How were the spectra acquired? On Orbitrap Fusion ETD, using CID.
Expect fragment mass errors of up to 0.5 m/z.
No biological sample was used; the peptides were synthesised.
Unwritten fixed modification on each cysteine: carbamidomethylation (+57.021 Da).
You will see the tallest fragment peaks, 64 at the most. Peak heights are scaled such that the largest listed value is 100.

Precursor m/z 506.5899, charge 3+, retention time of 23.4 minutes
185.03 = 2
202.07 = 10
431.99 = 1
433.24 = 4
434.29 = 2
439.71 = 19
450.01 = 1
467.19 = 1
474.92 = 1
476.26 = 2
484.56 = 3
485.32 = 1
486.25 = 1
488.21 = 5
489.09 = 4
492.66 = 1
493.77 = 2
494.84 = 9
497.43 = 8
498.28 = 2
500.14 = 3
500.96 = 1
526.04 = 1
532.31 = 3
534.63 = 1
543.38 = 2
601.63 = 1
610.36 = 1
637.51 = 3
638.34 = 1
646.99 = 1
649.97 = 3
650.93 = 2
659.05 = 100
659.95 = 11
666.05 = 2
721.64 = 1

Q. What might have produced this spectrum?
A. SNPDELKTTVEER
Chance of being right: 99%

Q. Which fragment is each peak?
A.
659.05,y11++
439.71,y11+++
202.07,b2
488.21,y8++
433.24,y3
649.97,y11-H2O++
532.31,y4
185.03,b2-NH3
434.29,y3 13C